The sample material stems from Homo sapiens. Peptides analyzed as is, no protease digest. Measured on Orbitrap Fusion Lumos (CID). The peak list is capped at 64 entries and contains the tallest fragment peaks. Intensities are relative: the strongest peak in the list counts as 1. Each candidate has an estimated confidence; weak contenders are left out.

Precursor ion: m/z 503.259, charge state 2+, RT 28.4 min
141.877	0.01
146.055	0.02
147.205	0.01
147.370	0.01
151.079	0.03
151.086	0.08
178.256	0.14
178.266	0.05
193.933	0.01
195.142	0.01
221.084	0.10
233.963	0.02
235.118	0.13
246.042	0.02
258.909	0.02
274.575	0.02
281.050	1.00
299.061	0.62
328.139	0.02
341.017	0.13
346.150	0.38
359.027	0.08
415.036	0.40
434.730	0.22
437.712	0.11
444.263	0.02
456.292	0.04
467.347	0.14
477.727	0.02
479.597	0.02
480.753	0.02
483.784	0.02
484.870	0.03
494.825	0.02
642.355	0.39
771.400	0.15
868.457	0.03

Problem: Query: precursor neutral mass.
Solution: It is 1004.503 Da, since (m/z − 1.00728) × 2 gives that value.

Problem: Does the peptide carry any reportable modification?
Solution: Modifications to report: none.

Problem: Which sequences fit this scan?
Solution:
1) HPEGEAPRL (confidence 99%)

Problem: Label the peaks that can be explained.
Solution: 456.292 -> y4; 642.355 -> y6; 771.400 -> y7; 868.457 -> y8; 434.730 -> y8 2+; 235.118 -> b2; 437.712 -> b8 2+; 346.150 -> b3-H2O